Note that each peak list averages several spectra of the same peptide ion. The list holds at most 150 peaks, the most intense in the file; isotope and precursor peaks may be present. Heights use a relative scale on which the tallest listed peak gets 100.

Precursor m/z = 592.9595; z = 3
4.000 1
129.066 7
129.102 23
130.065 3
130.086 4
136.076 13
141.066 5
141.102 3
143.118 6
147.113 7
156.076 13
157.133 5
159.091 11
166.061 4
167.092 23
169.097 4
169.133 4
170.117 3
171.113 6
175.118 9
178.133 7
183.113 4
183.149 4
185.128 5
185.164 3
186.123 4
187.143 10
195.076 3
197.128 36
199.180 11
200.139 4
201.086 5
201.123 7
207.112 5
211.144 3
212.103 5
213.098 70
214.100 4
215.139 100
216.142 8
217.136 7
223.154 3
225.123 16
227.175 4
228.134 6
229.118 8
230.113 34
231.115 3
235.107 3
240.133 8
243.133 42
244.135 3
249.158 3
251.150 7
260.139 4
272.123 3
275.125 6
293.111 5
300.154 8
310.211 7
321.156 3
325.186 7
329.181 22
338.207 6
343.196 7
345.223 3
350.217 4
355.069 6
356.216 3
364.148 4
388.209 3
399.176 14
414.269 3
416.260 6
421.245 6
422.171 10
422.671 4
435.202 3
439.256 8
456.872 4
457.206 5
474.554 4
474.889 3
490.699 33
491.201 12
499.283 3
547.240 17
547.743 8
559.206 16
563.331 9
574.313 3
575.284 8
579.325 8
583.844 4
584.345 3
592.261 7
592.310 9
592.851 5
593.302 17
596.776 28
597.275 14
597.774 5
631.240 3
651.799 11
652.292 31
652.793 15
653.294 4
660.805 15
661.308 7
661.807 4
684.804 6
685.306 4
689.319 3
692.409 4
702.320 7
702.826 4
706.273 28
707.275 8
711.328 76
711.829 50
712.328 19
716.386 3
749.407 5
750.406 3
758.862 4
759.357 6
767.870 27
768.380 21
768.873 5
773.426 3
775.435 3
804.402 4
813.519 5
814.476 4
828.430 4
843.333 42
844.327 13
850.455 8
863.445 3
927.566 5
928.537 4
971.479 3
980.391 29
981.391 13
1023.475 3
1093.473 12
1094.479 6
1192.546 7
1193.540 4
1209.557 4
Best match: ELITQVIHHFC(cam)WH(cam) (confidence 0.99)
PTMs: carbamidomethylation on C11 and carbamidomethylation on H13; Molecular formula: C82H117N23O20S; Calculated mass: 1775.8566 Da; Bond coverage: 11 of 12; Taxon: Escherichia coli; Order taken from the database: E1-L2
Interpreted peaks:
213.098 y1
399.176 y2
559.206 y3
706.273 y4
843.333 y5
422.171 y5(2+)
980.391 y6
490.699 y6(2+)
1093.473 y7
547.240 y7(2+)
1192.546 y8
596.776 y8(2+)
660.805 y9(2+)
711.328 y10(2+)
474.554 y10(3+)
767.870 y11(2+)
243.133 b2
356.216 b3
652.292 y9-17(2+)
702.320 y10-18(2+)
758.862 y11-18(2+)
759.357 y11-17(2+)
225.123 b2-18
338.207 b3-18
439.256 b4-18
215.139 a2
199.180 int. LI-28
200.139 int. QV-28
212.103 int. TQ-18
223.154 int. IH-28
227.175 int. LI
228.134 int. QV
230.113 int. TQ
251.150 int. IH
275.125 int. HH
325.186 int. ITQ-18
329.181 int. TQV
343.196 int. ITQ
350.217 int. VIH
388.209 int. IHH
631.240 int. HFC(cam)W
159.091 W immonium
214.100 y1 iso1
216.142 a2 iso1
231.115 int. TQ iso1
244.135 b2 iso1
422.671 y5(2+) iso1
474.889 y10(3+) iso1
491.201 y6(2+) iso1
547.743 y7(2+) iso1
597.275 y8(2+) iso1
597.774 y8(2+) iso2
652.793 y9-17(2+) iso1
653.294 y9-17(2+) iso2
661.308 y9(2+) iso1
661.807 y9(2+) iso2
702.826 y10-18(2+) iso1
707.275 y4 iso1
711.829 y10(2+) iso1
712.328 y10(2+) iso2
768.380 y11(2+) iso1
768.873 y11(2+) iso2
844.327 y5 iso1
981.391 y6 iso1
1094.479 y7 iso1
1193.540 y8 iso1

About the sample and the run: Source organism: Escherichia coli. How were the ions fragmented? By HCD.